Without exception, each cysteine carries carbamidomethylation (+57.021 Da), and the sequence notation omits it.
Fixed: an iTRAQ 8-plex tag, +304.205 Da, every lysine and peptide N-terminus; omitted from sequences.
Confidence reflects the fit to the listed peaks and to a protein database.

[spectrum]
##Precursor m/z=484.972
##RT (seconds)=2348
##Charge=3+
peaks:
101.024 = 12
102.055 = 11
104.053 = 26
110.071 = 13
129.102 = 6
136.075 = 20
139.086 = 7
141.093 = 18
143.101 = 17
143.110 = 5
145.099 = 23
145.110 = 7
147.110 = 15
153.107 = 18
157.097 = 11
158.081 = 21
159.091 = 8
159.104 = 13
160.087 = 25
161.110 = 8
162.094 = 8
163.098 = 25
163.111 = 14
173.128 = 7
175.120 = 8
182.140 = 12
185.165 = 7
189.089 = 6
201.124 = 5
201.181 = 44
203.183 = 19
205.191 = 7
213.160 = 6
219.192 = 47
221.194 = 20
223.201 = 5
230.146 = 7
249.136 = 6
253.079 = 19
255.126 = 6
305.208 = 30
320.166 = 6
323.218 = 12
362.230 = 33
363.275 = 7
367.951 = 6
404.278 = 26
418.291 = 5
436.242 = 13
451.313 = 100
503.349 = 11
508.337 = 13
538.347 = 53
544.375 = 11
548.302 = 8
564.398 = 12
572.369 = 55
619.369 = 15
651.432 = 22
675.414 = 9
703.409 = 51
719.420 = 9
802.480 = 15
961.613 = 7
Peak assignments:
451.313 → y1
538.347 → y2
651.432 → y3
362.230 → b1
572.369 → b3
703.409 → b4
802.480 → b5
544.375 → a3
675.414 → a4
104.053 → immonium M
Interpretation: GPIMVISK - 0.99
Theoretical neutral mass: 1451.8995 Da
Share of listed intensity explained: 34%
Bonds covered: 6 of 7
Specificity: one end was not made by the enzyme
Order taken from the database: P2-I3

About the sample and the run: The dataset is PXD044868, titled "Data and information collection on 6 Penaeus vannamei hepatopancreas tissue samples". The sample analysed here came from Penaeus vannamei. Experimental condition: material: hepatopancreas; treatment: white spot syndrome virus infection; time: 12 h post infection. Protease: trypsin. For these measurements the instrument was Q Exactive HF.